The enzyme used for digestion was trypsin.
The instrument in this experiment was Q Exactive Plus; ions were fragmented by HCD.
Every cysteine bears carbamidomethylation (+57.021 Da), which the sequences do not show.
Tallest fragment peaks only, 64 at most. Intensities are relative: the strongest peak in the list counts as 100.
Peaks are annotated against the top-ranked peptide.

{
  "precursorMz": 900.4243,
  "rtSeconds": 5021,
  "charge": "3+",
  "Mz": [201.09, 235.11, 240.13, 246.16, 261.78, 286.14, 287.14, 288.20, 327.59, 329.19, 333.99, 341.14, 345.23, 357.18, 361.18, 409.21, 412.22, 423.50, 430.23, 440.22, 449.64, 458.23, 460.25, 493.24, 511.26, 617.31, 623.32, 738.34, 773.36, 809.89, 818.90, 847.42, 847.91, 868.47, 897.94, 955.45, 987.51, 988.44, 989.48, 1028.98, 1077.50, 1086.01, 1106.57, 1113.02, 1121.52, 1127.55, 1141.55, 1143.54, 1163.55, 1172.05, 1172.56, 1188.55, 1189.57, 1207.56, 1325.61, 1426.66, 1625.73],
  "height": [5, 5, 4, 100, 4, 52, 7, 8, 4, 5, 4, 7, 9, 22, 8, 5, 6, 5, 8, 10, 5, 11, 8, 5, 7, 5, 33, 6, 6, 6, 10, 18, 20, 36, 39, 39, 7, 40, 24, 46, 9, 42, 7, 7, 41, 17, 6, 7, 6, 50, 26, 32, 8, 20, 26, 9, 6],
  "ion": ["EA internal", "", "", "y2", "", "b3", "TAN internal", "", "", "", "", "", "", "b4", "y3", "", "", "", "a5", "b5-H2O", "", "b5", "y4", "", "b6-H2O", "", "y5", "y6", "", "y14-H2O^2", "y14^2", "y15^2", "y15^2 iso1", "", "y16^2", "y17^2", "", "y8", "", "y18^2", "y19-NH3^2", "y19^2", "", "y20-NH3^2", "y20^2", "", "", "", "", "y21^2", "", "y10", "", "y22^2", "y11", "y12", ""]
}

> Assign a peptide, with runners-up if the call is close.
GVEATANFDTGPLTHTVSYDYVDAR 99%

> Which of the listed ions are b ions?
b3, b4 and b5.

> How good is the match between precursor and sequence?
Referenced to the computed m/z of 900.4243, the error is 0.0 ppm.

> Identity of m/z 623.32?
m/z 623.32 represents y5, namely the last 5 residues (YVDAR), charge 1+.